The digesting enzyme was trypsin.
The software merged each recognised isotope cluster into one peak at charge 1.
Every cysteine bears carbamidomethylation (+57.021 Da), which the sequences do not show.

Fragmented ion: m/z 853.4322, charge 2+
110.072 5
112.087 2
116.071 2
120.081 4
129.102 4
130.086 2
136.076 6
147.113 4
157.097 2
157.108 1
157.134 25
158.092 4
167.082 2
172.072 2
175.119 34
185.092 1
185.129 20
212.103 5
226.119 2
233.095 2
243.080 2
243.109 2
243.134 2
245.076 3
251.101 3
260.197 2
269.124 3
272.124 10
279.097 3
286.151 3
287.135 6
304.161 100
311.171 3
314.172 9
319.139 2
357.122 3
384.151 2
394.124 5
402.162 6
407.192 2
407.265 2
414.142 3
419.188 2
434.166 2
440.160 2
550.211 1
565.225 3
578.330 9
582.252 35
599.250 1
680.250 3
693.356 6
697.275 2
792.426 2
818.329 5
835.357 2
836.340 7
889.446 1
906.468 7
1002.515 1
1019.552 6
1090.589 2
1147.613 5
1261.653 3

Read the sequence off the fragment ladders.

Precursor neutral mass is 1704.850 Da (m/z 853.4322, charge state 2+).

y series read C-terminus first; origin at water plus a proton (19.018):
y1 147.113: +128.095 = K
y2 260.197: +113.084 = L/I
y3 407.265: +147.068 = F
y5 578.330: +171.065 = a gap that fits G + N (order open)
y6 693.356: +115.026 = D
y7 792.426: +99.070 = V
y8 906.468: +114.042 = N
y9 1019.552: +113.084 = L/I
y10 1090.589: +71.037 = A
y11 1147.613: +57.024 = G
y12 1261.653: +114.040 = N
MH+ - last y ion: 444.20 = residues left unassigned

Take a proton (1.007) as the start and read the b series from the N-terminus:
b2 185.129: +184.122 = a gap that fits A + L/I (order open)
b3 314.172: +129.043 = E

From b 314.172, y 1261.653 and the neutral mass: 131.04 = M

Reading, N- to C-terminus: <184.122>EMNGALNVD<171.065>FLK (unresolved stretches are given as masses). I and L are not distinguished.

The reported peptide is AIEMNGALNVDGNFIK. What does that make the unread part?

AI accounts for the 184.122 gap (calc. 184.121).
GN accounts for the 171.065 gap (calc. 171.064).
Whole peptide: calculated 1704.851 Da, measured 1704.850.

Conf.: 99%
Peaks accounted for: 120.08 [imm. F], 129.10 [y(1)-H2O], 130.09 [y(1)-NH3], 147.11 [y(1)], 157.13 [a(2)], 185.13 [b(2)], 243.11 [NGA internal], 260.20 [y(2)], 272.12 [VDG internal], 314.17 [b(3)], 319.14 [GNF internal], 407.27 [y(3)], 434.17 [DGNF internal], 578.33 [y(5)], 599.25 [b(6)-NH3], 693.36 [y(6)], 792.43 [y(7)], 889.45 [y(8)-NH3], 906.47 [y(8)], 1019.55 [y(9)], 1090.59 [y(10)], 1147.61 [y(11)], 1261.65 [y(12)]